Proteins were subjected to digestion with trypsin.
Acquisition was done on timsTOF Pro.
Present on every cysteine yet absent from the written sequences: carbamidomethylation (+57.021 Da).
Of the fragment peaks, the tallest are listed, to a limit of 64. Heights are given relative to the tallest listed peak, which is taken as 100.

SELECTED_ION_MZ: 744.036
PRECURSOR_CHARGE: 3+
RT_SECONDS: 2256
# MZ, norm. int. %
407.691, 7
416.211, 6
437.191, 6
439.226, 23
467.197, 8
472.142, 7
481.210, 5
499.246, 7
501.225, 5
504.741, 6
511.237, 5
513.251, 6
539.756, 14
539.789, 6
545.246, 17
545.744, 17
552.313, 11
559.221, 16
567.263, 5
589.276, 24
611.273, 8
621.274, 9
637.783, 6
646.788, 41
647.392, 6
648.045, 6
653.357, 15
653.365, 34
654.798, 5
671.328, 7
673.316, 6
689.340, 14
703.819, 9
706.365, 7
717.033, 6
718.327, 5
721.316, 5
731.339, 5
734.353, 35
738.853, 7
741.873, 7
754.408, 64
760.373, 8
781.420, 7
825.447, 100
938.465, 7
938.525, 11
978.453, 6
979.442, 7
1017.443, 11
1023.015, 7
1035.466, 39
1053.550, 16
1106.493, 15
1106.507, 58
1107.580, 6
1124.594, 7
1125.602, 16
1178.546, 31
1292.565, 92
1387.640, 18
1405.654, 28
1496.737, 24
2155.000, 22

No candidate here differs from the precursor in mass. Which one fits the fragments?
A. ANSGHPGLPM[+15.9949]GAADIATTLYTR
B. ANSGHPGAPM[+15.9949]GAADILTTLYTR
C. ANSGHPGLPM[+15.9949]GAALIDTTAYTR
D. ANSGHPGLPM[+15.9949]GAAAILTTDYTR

A: ANSGHPGLPM[+15.9949]GAADIATTLYTR.

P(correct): 0.99
Peak assignments: [(825.447, "y7"), (1292.565, "b14"), (754.408, "y6"), (1106.507, "b12"), (646.788, "b14^2"), (1035.466, "b11"), (734.353, "b8"), (653.365, "y5"), (1405.654, "b15"), (589.276, "b13^2"), (1496.737, "y14"), (439.226, "y3"), (1387.640, "b15-18"), (545.744, "b12-17^2+i"), (545.246, "b12-17^2"), (559.221, "PM[+15.9949]GAAD internal"), (1053.550, "y9"), (1017.443, "b11-18"), (938.525, "y8"), (552.313, "y4"), (621.274, "b7"), (467.197, "b5"), (1124.594, "y10"), (407.691, "b9-17^2"), (1023.015, "y20^2"), (706.365, "a8"), (738.853, "b16^2"), (978.453, "b10"), (1107.580, "y10-17"), (416.211, "b9^2"), (637.783, "b14-18^2"), (481.210, "b10-17^2")]